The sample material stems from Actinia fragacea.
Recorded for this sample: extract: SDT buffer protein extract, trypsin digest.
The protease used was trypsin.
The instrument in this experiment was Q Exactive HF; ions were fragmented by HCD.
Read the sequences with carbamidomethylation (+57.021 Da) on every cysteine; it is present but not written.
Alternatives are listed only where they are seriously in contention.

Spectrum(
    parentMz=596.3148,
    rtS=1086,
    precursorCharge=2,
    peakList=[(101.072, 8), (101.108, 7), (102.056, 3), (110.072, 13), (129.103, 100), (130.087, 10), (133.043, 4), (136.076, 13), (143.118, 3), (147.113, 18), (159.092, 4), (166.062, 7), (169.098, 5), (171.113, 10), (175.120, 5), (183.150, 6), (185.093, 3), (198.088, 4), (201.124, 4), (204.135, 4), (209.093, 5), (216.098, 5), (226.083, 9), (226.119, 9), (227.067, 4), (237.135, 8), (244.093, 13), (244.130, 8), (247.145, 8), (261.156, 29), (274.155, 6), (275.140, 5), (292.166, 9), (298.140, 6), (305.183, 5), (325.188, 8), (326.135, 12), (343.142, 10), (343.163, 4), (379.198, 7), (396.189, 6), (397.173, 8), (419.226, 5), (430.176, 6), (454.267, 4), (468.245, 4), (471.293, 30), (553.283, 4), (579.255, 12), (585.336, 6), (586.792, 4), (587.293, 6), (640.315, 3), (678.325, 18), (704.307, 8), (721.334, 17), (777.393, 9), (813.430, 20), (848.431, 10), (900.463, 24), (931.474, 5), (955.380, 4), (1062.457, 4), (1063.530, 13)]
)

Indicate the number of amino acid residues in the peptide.
A total of 10 residues.

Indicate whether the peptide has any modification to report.
No modifications to list.

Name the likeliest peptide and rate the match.
KYSPMNPINK - firm, 99%

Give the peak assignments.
{"a1+": 101.108, "y1-H2O+": 129.103, "y1-NH3+": 130.087, "Imm-Y": 136.076, "y1+": 147.113, "y2-NH3+": 244.130, "y2+": 261.156, "b2-H2O+": 274.155, "b2-NH3+": 275.140, "b2+": 292.166, "int. NPI": 325.188, "int. PMN": 343.142, "b3+": 379.198, "int. SPMN": 430.176, "y4-NH3+": 454.267, "y4+": 471.293, "int. PMNPI": 553.283, "y5+": 585.336, "b6-NH3+": 704.307, "b6+": 721.334, "y7+": 813.430, "y8+": 900.463, "b8+": 931.474, "y9+": 1063.530}

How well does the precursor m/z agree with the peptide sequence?
Calculated m/z 596.3132 implies an error of +2.7 ppm.

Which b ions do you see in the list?
b2, b3, b6 and b8.

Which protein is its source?
Endothelin-converting enzyme 1-like (LOC116299037, A0A6P8I6D8, Actinia tenebrosa), residues 727 to 736; the same sequence is also encoded elsewhere (other genes: 2).

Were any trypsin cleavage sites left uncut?
Count: 1. Location: after K1.